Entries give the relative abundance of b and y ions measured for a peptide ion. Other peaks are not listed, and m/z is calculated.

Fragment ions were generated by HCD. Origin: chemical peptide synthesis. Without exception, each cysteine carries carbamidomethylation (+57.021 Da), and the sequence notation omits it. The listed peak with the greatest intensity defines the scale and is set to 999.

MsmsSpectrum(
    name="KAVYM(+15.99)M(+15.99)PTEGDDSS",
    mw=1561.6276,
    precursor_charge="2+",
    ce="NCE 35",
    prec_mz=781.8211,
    mz_array=[106.050,193.082,200.139,299.208,308.109,423.136,462.271,477.725,480.157,542.246,570.757,609.200,609.307,710.247,756.342,807.300,853.395,954.442,1083.485,1140.506,1255.533,1370.560],
    intensity_array=[254,999,212,914,98,22,476,158,85,30,44,110,412,30,879,414,49,263,239,54,109,55],
    annotation=["y1","y2","b2","b3","y3","y4","b4","b8^2+","y5","b9^2+","b10^2+","y6","b5","y7","b6","y8","b7","b8","b9","b10","b11","b12"]
)

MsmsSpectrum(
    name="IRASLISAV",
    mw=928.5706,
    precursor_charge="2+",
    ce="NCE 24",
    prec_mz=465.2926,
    mz_array=[118.086,189.123,270.192,271.176,276.155,327.719,371.235,389.239,406.753,428.262,502.324,541.346,654.430,660.393,741.462,812.499,816.494],
    intensity_array=[548,579,18,5,317,62,205,49,139,25,4,300,999,2,865,945,4],
    annotation=["y1","y2","b2","b5^2+","y3","b6^2+","b7^2+","y4","b8^2+","b4","y5","b5","b6","y7","b7","b8","y8"]
)

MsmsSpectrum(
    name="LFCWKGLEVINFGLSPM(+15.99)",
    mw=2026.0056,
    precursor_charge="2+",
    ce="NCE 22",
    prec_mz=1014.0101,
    mz_array=[263.106,350.138,421.190,520.244,667.312,735.365,781.355,839.445,882.961,883.934,894.439,905.470,993.507,1034.513,1122.550,1133.581,1246.665,1292.656,1507.777,1564.798,1677.882],
    intensity_array=[999,357,27,84,73,21,196,16,25,28,92,51,23,48,19,105,196,20,65,15,93],
    annotation=["y2","y3","b3","y5","y6","b5","y7","b14^2+","b15^2+","y15^2+","y8","b7","y9","b8","y10","b9","b10","y12","b12","b13","b14"]
)

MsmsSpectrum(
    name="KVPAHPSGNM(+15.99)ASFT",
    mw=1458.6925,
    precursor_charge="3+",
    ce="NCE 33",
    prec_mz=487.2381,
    mz_array=[120.066,228.171,267.134,267.163,354.166,387.716,396.261,444.738,518.256,533.319,553.774,597.290,888.469,1035.504],
    intensity_array=[760,258,453,46,9,40,26,999,450,210,197,150,32,15],
    annotation=["y1","b2","y2","b5^2+","y3","b8^2+","b4","b9^2+","b10^2+","b5","b11^2+","b12^2+","b9","b10"]
)

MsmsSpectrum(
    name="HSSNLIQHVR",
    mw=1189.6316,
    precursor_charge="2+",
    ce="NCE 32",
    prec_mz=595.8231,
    mz_array=[175.119,225.098,274.187,411.246,539.305,652.389,879.516,966.548,1053.580],
    intensity_array=[934,854,129,171,267,254,195,999,987],
    annotation=["y1","b2","y2","y3","y4","y5","y7","y8","y9"]
)

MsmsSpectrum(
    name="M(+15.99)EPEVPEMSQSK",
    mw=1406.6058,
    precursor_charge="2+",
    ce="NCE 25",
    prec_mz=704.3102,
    mz_array=[147.113,277.085,449.235,503.181,566.271,602.249,630.792,806.371,905.440,1131.535],
    intensity_array=[30,387,44,41,852,226,50,834,108,999],
    annotation=["y1","b2","y4","b4","y10^2+","b5","y11^2+","y7","y8","y10"]
)

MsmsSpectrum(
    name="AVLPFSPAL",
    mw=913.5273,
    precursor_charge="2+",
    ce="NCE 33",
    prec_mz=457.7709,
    mz_array=[132.102,171.113,203.139,284.197,300.192,387.224,615.350,631.345,744.429],
    intensity_array=[999,891,279,203,927,377,212,192,118],
    annotation=["y1","b2","y2","b3","y3","y4","b6","y6","y7"]
)

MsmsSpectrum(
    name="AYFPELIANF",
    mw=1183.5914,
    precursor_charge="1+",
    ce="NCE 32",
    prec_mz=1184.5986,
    mz_array=[235.108,280.129,351.166,382.176,464.250,479.229,577.334,608.271,721.356,803.430,834.440,905.477,950.498],
    intensity_array=[604,241,93,511,62,56,71,439,999,433,254,118,106],
    annotation=["b2","y2","y3","b3","y4","b4","y5","b5","b6","y7","b7","b8","y8"]
)

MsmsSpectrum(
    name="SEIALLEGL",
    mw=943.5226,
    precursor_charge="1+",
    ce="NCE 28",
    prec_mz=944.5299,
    mz_array=[132.102,189.123,217.082,318.166,330.166,401.203,431.250,514.287,544.334,627.371,756.414,813.435],
    intensity_array=[14,16,110,87,393,999,106,949,86,294,112,58],
    annotation=["y1","y2","b2","y3","b3","b4","y4","b5","y5","b6","b7","b8"]
)

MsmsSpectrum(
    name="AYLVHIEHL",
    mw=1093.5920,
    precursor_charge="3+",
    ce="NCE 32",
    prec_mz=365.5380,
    mz_array=[132.102,235.108,269.161,324.677,374.211,398.203,430.753,511.287,512.285,648.346,747.415,860.499],
    intensity_array=[187,88,727,999,231,520,94,423,117,533,172,36],
    annotation=["y1","b2","y2","y5^2+","y6^2+","y3","y7^2+","y4","y8^2+","y5","y6","y7"]
)

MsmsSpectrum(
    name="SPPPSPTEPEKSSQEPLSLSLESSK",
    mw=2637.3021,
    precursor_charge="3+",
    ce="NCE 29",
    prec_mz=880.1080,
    mz_array=[147.113,185.092,282.145,321.177,450.219,530.798,563.304,650.336,810.428,850.452,923.476,1060.589,1087.047,1179.090,1227.616],
    intensity_array=[196,435,276,376,116,221,143,219,133,350,235,999,314,463,427],
    annotation=["y1","b2","b3","y3","y4","y10^2+","y5","y6","y15^2+","y8","y17^2+","y10","y20^2+","y22^2+","y23^2+"]
)

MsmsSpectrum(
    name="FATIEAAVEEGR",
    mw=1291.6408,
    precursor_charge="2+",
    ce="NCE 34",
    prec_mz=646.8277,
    mz_array=[175.119,219.113,232.140,320.160,330.669,361.183,433.245,487.251,490.226,562.287,589.294,633.324,660.331,704.361,731.368,803.430,860.411,973.495,1074.543,1145.580],
    intensity_array=[68,498,192,401,3,173,17,12,207,10,277,6,428,4,696,2,999,273,252,61],
    annotation=["y1","b2","y2","b3","y6^2+","y3","b4","y9^2+","y4","b5","y5","b6","y6","b7","y7","b8","y8","y9","y10","y11"]
)

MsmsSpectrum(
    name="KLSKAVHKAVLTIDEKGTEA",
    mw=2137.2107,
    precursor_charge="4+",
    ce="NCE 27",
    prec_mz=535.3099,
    mz_array=[219.098,242.186,375.169,392.592,426.275,431.711,446.790,463.970,482.309,502.312,505.262,531.843,588.385,623.830,634.304,638.909,640.714,683.728,695.451,749.331,752.964,817.485,862.415,963.463],
    intensity_array=[41,35,37,153,328,88,50,167,48,149,88,180,310,52,187,999,92,284,171,992,76,98,235,51],
    annotation=["y2","b2","y7^2+","b11^3+","b12^3+","y8^2+","b8^2+","b13^3+","b9^2+","b14^3+","y5","b10^2+","b11^2+","y12^2+","y6","b12^2+","b18^3+","b19^3+","b13^2+","y7","b14^2+","b15^2+","y8","y9"]
)